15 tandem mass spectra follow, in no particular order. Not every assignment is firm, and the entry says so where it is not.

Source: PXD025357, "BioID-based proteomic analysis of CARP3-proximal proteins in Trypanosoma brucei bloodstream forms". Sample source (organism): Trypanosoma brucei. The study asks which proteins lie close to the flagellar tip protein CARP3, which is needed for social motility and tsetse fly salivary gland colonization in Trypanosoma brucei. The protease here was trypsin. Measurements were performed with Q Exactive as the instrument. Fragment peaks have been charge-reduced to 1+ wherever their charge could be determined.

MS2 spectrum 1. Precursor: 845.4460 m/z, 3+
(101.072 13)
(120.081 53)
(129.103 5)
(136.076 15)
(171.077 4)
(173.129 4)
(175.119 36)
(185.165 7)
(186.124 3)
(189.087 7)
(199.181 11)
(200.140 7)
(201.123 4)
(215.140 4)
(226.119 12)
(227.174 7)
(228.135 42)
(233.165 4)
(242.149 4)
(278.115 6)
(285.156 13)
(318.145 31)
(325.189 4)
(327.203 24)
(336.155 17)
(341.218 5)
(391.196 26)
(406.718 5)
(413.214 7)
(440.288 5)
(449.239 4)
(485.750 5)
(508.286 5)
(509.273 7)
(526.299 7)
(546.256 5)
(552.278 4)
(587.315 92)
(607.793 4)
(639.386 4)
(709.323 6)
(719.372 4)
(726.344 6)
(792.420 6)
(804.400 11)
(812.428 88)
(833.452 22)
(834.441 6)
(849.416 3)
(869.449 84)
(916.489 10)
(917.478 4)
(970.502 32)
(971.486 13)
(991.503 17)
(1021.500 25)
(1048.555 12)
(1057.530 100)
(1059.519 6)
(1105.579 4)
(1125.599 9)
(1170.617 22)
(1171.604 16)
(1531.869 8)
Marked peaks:
  175.119 y1+ +R
  391.196 y3+ +TD
  587.315 y5+ +PV
  812.428 y7+ +PQ
  406.718 y7++
  869.449 y8+ +G
  970.502 y9+ +T
  485.750 y9++
  1057.530 y10+ +S
  1170.617 y11+ +L
  189.087 b2+ +ST
  336.155 b3+ +F
  449.239 b4+ +I
  726.344 b6+ +NY
  285.156 y5-H2O++
  719.372 y14-NH3++
  171.077 b2-H2O+
  318.145 b3-H2O+
  546.256 b5-NH3+
  709.323 b6-NH3+
  173.129 int LS-CO
  199.181 int LL-CO
  200.140 int IN-CO
  201.123 int LS
  226.119 int PQ
  227.174 int LL
  228.135 int IN
  242.149 int LQ
  278.115 int NY
  325.189 int QPV
  341.218 int NLL
  413.214 int LQGN
  101.072 immonium Q
  120.081 immonium F
  136.076 immonium Y
Leading candidate: STFINYLLQGNLLSTGPQPVTDR (confident, 99%)

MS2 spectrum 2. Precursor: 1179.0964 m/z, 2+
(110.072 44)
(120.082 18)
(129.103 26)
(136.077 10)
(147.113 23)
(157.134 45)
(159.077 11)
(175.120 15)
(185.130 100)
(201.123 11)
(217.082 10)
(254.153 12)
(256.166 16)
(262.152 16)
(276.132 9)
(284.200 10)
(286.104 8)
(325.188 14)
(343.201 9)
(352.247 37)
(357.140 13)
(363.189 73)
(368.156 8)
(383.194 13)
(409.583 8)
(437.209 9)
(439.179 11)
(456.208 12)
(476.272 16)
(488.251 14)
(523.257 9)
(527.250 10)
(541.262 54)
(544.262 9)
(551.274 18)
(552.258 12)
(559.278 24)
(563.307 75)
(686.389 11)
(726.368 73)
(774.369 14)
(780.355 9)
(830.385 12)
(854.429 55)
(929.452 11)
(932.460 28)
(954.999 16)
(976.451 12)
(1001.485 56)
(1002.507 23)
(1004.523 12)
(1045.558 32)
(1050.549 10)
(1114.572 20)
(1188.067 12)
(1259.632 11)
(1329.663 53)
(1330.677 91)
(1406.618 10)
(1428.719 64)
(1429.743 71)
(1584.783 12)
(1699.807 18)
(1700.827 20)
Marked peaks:
  147.113 y1+ +K
  363.189 y3+ +SE
  476.272 y4+ +L
  563.307 y5+ +S
  726.368 y6+ +Y
  854.429 y7+ +Q
  1001.485 y8+ +F
  1114.572 y9+ +L
  1329.663 y11+ +SQ
  1428.719 y12+ +V
  185.130 b2+ +AL
  256.166 b3+ +A
  343.201 b4+ +S
  559.278 b6+ +SE
  830.385 b9+ +VDG
  929.452 b10+ +V
  129.103 y1-H2O+
  325.188 b4-H2O+
  541.262 b6-H2O+
  157.134 a2+
  159.077 int AS
  201.123 int SL
  217.082 int SE
  276.132 int FQ
  120.082 immonium F
  136.077 immonium Y
Leading candidate: ALASSEVDGVVSQLFQYSLSEK (confident, 99%)

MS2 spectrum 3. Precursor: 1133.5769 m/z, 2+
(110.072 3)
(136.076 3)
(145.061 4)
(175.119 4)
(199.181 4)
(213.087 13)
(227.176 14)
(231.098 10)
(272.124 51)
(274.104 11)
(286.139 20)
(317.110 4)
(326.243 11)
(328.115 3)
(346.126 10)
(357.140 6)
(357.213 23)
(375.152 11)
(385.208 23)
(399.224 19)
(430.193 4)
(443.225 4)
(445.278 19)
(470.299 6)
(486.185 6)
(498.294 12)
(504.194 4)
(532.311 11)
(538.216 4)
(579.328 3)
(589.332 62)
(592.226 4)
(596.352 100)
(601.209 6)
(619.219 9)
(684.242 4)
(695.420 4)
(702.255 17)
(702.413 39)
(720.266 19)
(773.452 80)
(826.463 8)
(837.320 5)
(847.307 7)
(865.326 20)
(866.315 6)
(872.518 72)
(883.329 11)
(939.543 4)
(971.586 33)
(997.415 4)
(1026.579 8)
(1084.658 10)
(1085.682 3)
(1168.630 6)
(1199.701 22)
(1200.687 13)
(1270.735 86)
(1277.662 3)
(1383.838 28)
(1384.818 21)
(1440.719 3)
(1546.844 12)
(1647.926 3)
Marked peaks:
  445.278 y4+
  532.311 y5+ +S
  589.332 y6+ +G
  702.413 y7+ +L
  773.452 y8+ +A
  872.518 y9+ +V
  971.586 y10+ +V
  1084.658 y11+ +L
  1199.701 y12+ +D
  1270.735 y13+ +A
  1383.838 y14+ +I
  1647.926 y16+ +TY
  145.061 b2+ +SG
  274.104 b3+ +E
  375.152 b4+ +T
  504.194 b5+ +E
  619.219 b6+ +D
  720.266 b7+ +T
  883.329 b8+ +Y
  357.140 b4-H2O+
  486.185 b5-H2O+
  601.209 b6-H2O+
  702.255 b7-H2O+
  865.326 b8-H2O+
  213.087 int ET-H2O
  231.098 int ET
  328.115 int TED-H2O
  346.126 int TED
  399.224 int ADLV
  136.076 immonium Y
Leading candidate: SGETEDTYIADLVVALGSGQIK (confident, 99%)

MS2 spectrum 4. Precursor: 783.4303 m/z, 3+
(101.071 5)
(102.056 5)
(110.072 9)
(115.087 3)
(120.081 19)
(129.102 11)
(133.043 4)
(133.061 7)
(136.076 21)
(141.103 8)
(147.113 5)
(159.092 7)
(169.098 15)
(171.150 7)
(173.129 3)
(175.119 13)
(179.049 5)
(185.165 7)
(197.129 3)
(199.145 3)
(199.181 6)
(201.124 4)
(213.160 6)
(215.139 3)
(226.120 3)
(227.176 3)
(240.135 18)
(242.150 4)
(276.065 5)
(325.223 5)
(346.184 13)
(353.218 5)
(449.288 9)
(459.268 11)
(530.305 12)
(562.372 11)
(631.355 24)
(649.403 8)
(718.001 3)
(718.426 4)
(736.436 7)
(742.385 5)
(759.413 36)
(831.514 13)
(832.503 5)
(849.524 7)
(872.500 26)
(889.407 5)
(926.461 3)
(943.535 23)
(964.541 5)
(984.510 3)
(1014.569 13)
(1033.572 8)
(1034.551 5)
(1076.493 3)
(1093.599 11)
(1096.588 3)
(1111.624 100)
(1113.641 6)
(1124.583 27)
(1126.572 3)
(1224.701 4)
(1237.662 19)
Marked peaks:
  175.119 y1+ +R
  346.184 y3+ +GN
  459.268 y4+ +L
  530.305 y5+ +A
  631.355 y6+ +T
  759.413 y7+ +Q
  872.500 y8+ +L
  943.535 y9+ +A
  1014.569 y10+ +A
  1111.624 y11+ +P
  1224.701 y12+ +L
  213.160 b2+ +VI
  449.288 b4+ +VH
  562.372 b5+ +L
  649.403 b6+ +S
  736.436 b7+ +S
  849.524 b8+ +I
  742.385 y7-NH3+
  718.426 b7-H2O+
  831.514 b8-H2O+
  185.165 a2+
  141.103 int PA-CO
  169.098 int PA
  173.129 int LS-CO
  201.124 int LS
  240.135 int PAA
  242.150 int LQ
  353.218 int LPAA
  101.071 immonium Q
  110.072 immonium H
  133.043 immonium C(cam)
Leading candidate: VIVHLSSINC[+57.0215]LPAALQTALGNR selected as M+1 (fairly confident, 90%)

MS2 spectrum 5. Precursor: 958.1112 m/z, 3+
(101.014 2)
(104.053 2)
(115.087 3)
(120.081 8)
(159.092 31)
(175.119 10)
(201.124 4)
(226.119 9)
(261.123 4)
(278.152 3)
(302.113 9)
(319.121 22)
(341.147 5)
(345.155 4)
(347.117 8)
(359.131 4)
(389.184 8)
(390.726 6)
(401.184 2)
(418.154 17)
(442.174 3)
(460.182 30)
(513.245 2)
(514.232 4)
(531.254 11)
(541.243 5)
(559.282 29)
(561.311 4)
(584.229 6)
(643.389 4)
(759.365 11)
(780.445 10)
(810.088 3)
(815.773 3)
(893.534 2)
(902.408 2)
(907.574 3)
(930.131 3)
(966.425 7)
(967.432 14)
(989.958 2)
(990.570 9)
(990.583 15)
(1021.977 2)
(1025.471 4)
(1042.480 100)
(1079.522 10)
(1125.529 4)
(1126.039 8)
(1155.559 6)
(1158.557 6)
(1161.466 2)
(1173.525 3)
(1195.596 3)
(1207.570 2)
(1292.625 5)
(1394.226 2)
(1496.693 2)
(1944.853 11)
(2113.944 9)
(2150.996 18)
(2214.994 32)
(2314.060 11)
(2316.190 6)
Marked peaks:
  175.119 y1+ +R
  559.282 y5+
  1042.480 y10+
  1155.559 y11+ +L
  1292.625 y12+ +H
  1021.977 y19++
  2214.994 y21+ +TA
  345.155 b3+ +TGW
  460.182 b4+ +D
  759.365 b7+ +VVT
  2113.944 b20+
  2314.060 b22+ +AE
  989.958 y19-CH4SO++
  2150.996 y21-CH4SO+
  442.174 b4-H2O+
  541.243 b5-H2O+
  201.124 int VT
  302.113 int WD
  401.184 int WDV
  104.053 immonium M
  120.081 immonium F
  159.092 immonium W
Leading candidate: TGWDVVTAVANDGFM[+15.9949]HLPGEAEPSAER (fairly confident, 90%)

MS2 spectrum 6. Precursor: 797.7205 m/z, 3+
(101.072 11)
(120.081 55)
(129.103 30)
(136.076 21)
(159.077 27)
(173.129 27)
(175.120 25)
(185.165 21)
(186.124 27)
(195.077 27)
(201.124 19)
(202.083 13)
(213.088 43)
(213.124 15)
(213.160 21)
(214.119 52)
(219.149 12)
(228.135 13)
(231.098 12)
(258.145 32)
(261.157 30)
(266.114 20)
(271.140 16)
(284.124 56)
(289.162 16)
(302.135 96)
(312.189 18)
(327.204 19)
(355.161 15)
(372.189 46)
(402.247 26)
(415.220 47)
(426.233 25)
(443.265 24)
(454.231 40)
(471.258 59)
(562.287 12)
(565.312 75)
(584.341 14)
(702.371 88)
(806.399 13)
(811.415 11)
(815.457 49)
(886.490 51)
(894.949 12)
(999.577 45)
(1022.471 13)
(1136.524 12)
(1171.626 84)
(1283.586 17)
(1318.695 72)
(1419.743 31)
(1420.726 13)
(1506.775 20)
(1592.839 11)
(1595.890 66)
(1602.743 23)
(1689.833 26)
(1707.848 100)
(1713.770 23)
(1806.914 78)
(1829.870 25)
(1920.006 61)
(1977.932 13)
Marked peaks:
  261.157 y2+ +NK
  806.399 y7+
  1022.471 y9+ +TD
  1136.524 y10+ +N
  1283.586 y11+ +F
  1602.743 y14+ +ATF
  1829.870 y16+ +VQ
  231.098 b2+ +[+42.0106]-ST
  302.135 b3+ +A
  415.220 b4+ +L
  562.287 b5+ +F
  129.103 y1-H2O+
  1713.770 y15-NH3+
  213.088 b2-H2O+
  284.124 b3-H2O+
  101.072 immonium Q
  120.081 immonium F
Leading candidate: [+42.0106]-STALFVQATFFNTDNKSTDNK (confident, 99%)

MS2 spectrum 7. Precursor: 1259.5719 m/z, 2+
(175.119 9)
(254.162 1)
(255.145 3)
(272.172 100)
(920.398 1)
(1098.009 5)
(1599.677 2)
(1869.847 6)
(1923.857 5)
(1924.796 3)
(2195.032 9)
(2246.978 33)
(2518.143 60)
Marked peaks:
  175.119 y1+ +R
  272.172 y2+ +P
  1869.847 y16+
  2195.032 y19+ +PID
  1098.009 y19++
  920.398 b8+
  2246.978 b20+
  254.162 y2-H2O+
  255.145 y2-NH3+
  2518.143 prec+
Leading candidate: [-17.0265]-QPDPIDRDVTYEPSGVESYDPR (tentative, 60%)

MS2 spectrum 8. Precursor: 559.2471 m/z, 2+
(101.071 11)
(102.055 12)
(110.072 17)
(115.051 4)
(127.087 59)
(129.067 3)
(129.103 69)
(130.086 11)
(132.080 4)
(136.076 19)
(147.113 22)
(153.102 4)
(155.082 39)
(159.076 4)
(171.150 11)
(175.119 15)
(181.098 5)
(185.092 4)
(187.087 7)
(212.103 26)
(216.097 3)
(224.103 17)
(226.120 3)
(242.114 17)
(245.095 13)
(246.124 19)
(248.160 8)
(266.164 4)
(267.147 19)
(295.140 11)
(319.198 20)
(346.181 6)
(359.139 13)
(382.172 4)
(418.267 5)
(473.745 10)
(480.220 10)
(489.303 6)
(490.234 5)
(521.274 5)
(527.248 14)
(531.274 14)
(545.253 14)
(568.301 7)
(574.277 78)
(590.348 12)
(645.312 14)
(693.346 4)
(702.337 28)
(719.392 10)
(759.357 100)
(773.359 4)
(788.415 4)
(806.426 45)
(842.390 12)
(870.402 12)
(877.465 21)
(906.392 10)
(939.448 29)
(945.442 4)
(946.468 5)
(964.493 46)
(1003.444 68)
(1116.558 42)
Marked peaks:
  175.119 y1+ +R
  346.181 y4+ +GGG
  574.277 y6+ +PM
  645.312 y7+ +A
  702.337 y8+ +G
  759.357 y9+ +G
  906.392 y10+ +M[+15.9949]
  1003.444 y11+ +P
  115.051 b2+ +GG
  212.103 b3+ +P
  359.139 b4+ +M[+15.9949]
  842.390 y10-CH4SO+
  939.448 y11-CH4SO+
  295.140 b4-CH4SO+
  480.220 b7-CH4SO+
  527.248 prec-CH4SO++
  226.120 int GAP
Leading candidate: GGPM[+15.9949]GGAPMGGGR (confident, 99%)

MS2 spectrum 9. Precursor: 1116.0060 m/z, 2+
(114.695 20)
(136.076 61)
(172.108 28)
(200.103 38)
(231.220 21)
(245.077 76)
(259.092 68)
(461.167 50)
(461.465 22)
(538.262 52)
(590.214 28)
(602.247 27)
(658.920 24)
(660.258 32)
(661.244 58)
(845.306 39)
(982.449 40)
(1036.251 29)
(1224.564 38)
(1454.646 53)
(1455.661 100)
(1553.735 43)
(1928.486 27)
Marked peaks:
  538.262 y4+
  982.449 y8+
  1224.564 y10+ +LE
  1553.735 y13+ +VTE
  200.103 b2+ +QA
  461.167 b4-NH3+
  590.214 b5-NH3+
  660.258 b6-H2O+
  661.244 b6-NH3+
  172.108 a2+
  245.077 int DE
  136.076 immonium Y
Leading candidate: QAYDEAVTELETLDDEAYR (fairly confident, 90%)

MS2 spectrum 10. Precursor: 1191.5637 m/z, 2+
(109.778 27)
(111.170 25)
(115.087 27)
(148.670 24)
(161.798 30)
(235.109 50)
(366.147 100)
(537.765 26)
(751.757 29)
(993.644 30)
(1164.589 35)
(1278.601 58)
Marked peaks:
  1278.601 y12+
  235.109 b2+ +YA
  366.147 b3+ +M
Leading candidate: YAMIYTPTYPC[+57.0215]GSIGSLIC[+57.0215]SK (tentative, 60%)

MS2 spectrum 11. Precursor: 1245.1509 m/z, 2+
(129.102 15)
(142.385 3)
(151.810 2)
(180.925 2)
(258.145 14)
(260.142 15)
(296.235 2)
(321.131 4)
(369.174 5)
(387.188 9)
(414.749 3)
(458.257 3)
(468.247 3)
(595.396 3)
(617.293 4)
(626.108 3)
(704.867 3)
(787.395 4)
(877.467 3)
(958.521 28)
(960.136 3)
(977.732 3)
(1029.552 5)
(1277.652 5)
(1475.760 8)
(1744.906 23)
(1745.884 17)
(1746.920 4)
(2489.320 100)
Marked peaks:
  958.521 y9+
  1029.552 y10+ +A
  1277.652 y12+ +TF
  1744.906 y17+
  387.188 b4+
  617.293 b6+ +VM
  129.102 y1-H2O+
  458.257 y4-H2O+
  787.395 y15-NH3++
  369.174 b4-H2O+
  468.247 b5-H2O+
  258.145 int TGV
Leading candidate: VETGVMKPGDVVTFAPANVTTEVK (fairly confident, 90%)

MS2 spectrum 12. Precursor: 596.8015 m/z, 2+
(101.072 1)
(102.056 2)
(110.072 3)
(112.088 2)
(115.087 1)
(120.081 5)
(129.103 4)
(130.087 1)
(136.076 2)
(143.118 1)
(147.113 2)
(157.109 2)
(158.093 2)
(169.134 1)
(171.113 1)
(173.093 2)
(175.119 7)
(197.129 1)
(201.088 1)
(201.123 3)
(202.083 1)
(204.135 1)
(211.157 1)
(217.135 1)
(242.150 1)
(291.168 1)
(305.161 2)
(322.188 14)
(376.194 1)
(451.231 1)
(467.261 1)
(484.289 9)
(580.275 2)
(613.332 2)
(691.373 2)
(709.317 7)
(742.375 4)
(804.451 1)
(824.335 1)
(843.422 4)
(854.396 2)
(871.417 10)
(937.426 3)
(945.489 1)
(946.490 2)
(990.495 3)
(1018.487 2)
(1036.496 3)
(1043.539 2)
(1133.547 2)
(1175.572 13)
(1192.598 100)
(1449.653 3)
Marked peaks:
  175.119 y1+ +R
  322.188 y2+ +F
  451.231 y3+ +E
  580.275 y4+ +E
  709.317 y5+ +E
  937.426 y7+ +LD
  1036.496 y8+ +V
  484.289 b4+
  613.332 b5+ +E
  742.375 b6+ +E
  871.417 b7+ +E
  1018.487 b8+ +F
  157.109 y1-H2O+
  158.093 y1-NH3+
  305.161 y2-NH3+
  467.261 b4-NH3+
  854.396 b7-NH3+
  843.422 a7+
  990.495 a8+
  1192.598 prec+
  102.056 immonium E
  112.088 immonium R-NH3
  120.081 immonium F
Leading candidate: RVLDEEEFR (confident, 99%)

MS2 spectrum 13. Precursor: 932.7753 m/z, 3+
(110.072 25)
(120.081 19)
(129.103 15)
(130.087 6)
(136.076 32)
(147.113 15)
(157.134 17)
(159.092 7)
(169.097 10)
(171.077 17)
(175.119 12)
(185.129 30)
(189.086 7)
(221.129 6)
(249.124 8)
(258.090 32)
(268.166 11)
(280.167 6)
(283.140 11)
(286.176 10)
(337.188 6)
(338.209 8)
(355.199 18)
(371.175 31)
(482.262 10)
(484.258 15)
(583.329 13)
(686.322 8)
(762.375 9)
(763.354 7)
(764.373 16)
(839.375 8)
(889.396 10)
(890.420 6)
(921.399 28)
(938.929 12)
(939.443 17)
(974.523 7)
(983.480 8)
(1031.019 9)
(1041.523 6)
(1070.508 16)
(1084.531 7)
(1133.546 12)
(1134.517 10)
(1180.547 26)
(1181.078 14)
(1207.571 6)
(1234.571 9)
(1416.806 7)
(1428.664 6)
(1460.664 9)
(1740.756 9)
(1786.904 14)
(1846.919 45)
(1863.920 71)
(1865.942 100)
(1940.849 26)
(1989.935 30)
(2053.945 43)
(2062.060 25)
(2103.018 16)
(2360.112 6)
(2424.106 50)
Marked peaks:
  175.119 y1+ +R
  839.375 y6+
  1740.756 y14+
  921.399 y15++ +T
  1940.849 y16+ +V
  2053.945 y17+ +L
  2424.106 y20+ +PC[+57.0215]I
  185.129 b2+ +LA
  286.176 b3+ +T
  983.480 y8-CH4SO+
  1070.508 y9-CH4SO+
  889.396 y15-CH4SO++
  2360.112 y20-CH4SO+
  268.166 b3-H2O+
  355.199 b4-H2O+
  157.134 a2+
  371.175 int PC[+57.0215]I
  484.258 int PC[+57.0215]IL
  583.329 int PC[+57.0215]ILV
  110.072 immonium H
  120.081 immonium F
  159.092 immonium W
Leading candidate: LATSPC[+57.0215]ILVTSEFGWSAHM[+15.9949]EQIM[+15.9949]R (fairly confident, 90%)

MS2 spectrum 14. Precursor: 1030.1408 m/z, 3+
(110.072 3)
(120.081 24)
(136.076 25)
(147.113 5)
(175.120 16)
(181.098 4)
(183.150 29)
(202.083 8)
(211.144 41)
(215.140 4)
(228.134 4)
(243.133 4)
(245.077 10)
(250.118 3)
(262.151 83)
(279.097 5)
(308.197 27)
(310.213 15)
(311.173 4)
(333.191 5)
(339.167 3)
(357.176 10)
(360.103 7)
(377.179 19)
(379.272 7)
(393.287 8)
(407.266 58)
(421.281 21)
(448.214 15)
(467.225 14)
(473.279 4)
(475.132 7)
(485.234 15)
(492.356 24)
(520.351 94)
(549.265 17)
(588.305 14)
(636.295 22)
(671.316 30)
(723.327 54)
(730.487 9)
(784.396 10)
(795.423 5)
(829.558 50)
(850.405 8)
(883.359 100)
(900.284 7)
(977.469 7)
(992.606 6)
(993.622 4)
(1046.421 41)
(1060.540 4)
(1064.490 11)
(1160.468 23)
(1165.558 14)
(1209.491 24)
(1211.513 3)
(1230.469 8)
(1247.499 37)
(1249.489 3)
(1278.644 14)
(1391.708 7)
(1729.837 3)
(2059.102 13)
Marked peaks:
  175.120 y1+ +R
  262.151 y2+ +S
  377.179 y3+ +D
  448.214 y4+ +A
  549.265 y5+ +T
  636.295 y6+ +S
  723.327 y7+ +S
  883.359 y8+ +C[+57.0215]
  1046.421 y9+ +Y
  1160.468 y10+ +N
  1247.499 y11+ +S
  211.144 b2+ +LP
  308.197 b3+ +P
  421.281 b4+ +I
  520.351 b5+ +V
  730.487 b7+ +PL
  829.558 b8+ +V
  1230.469 y11-NH3+
  183.150 a2+
  393.287 a4+
  492.356 a5+
  202.083 int SN
  245.077 int DE
  279.097 int YD
  310.213 int PIV
  360.103 int DED
  407.266 int PPIV
  473.279 int PLVY
  475.132 int DEDD
  588.305 int PLVYD
  120.081 immonium F
  136.076 immonium Y
Leading candidate: LPPIVPLVYDFDEDDLSNYC[+57.0215]SSTADSR (confident, 99%)

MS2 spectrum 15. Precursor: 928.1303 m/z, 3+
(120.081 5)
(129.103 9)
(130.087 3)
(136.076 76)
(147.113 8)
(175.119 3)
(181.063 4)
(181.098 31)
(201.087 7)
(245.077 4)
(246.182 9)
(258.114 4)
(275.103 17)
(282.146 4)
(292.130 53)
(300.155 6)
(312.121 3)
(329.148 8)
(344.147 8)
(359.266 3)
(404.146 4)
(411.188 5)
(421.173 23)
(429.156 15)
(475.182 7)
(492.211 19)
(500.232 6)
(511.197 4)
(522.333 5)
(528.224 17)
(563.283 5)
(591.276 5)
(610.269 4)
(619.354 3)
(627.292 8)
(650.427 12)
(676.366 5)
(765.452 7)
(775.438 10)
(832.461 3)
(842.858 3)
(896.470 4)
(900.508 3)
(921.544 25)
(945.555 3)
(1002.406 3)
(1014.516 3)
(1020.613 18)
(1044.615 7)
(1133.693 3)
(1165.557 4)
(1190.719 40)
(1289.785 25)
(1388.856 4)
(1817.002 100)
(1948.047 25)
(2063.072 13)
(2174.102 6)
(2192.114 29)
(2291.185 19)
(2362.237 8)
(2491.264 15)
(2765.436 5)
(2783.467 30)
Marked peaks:
  147.113 y1+ +K
  246.182 y2+ +V
  359.266 y3+ +I
  522.333 y4+ +Y
  650.427 y5+ +K
  765.452 y6+ +D
  921.544 y8+ +GV
  1020.613 y9+ +V
  1133.693 y10+ +L
  1190.719 y11+ +G
  1289.785 y12+ +V
  1388.856 y13+ +V
  1817.002 y17+
  1948.047 y18+ +M
  2063.072 y19+ +D
  2192.114 y20+ +E
  2291.185 y21+ +V
  2362.237 y22+ +A
  2491.264 y23+ +E
  292.130 b2+ +YQ
  421.173 b3+ +E
  492.211 b4+ +A
  591.276 b5+ +V
  129.103 y1-H2O+
  130.087 y1-NH3+
  2174.102 y20-H2O+
  275.103 b2-NH3+
  404.146 b3-NH3+
  475.182 b4-NH3+
  563.283 a5+
  201.087 int EA
  245.077 int ED
  282.146 int EAV-H2O
  300.155 int EAV
  329.148 int QEA
  344.147 int VED
  429.156 int PC[+57.0215]GN
  528.224 int PC[+57.0215]GNV
  627.292 int PC[+57.0215]GNVV
  136.076 immonium Y
Leading candidate: YQEAVEDMPC[+57.0215]GNVVGLVGVDKYIVK (confident, 99%)